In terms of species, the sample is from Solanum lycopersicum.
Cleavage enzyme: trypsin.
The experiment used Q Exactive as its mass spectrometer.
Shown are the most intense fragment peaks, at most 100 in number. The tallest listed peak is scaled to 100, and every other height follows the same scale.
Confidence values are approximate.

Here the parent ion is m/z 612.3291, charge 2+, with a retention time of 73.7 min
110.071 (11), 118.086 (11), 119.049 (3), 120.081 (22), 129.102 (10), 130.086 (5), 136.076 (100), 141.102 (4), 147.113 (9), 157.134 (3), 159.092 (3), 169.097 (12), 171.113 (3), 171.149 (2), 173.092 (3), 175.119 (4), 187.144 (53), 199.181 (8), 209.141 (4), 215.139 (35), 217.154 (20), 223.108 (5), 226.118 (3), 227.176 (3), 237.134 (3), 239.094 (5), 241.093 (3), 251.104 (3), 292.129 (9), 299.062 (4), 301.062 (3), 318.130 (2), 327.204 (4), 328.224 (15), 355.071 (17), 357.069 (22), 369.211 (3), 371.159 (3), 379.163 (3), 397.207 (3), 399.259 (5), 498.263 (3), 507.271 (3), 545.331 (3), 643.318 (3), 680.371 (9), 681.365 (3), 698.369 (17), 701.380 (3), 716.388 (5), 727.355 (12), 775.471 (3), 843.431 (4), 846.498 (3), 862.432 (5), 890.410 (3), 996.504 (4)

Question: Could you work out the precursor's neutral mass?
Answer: Multiplying (m/z − 1.00728) by 2 gives a neutral mass of 1222.644 Da.

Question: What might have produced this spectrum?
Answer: TLLATESYQVV
Chance of being right: 99%

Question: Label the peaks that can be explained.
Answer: 136.076 imm. Y | 187.144 a2 | 215.139 b2 | 217.154 y2 | 698.369 b7-H2O | 328.224 b3 | 118.086 y1 | 292.129 int(YQ) | 199.181 int(LL-CO) | 223.108 int(SY-CO) | 399.259 b4 | 716.388 b7 | 327.204 y3-H2O | 227.176 int(LL) | 379.163 int(SYQ) | 251.104 int(SY) | 173.092 int(AT) | 318.130 int(TES)

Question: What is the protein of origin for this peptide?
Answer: Coatomer subunit delta (LOC101266270, A0A3Q7EQ78), residues 517 to 527.

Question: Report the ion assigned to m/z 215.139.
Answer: That's b2 at m/z 215.139, in other words the first 2 residues (TL), charge 1+.